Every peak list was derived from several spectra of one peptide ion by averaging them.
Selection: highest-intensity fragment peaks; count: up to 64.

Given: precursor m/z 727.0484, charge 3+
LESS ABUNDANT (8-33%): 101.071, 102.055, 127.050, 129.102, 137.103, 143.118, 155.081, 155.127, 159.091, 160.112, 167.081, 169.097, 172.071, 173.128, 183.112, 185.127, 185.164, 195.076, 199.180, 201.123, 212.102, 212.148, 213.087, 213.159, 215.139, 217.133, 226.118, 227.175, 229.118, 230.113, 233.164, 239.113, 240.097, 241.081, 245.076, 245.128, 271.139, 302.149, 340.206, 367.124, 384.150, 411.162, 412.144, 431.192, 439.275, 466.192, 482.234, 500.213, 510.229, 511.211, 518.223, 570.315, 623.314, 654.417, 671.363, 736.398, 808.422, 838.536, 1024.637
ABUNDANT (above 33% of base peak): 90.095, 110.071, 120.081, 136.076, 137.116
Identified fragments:
155.127: y1 +K(+8)
212.148: y2 +G
340.206: y4 +GA
439.275: y5 +V
570.315: y6 +M
671.363: y7 +T
808.422: y8 +H
137.116: y1-18
240.097: b2-18
241.081: b2-17
411.162: b4-18
412.144: b4-17
510.229: b5-18
511.211: b5-17
623.314: b6-18
736.398: b7-18
101.071: a1
230.113: a2
271.139: int. GNV
102.055: immonium E
110.071: immonium H
120.081: immonium F
Proposed sequence: QEGNVILFIDELHTMVGAGK(+8)
Confidence: good
Modified residues: a heavy SILAC label on K20
Monoisotopic mass: 2178.1234 Da
Backbone bonds with an ion: 7 of 19
Protein's organism: Escherichia coli
Order taken from the database: Q1-L12, G17-A18

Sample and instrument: Sampled organism(s): Escherichia coli. Frag. method: HCD.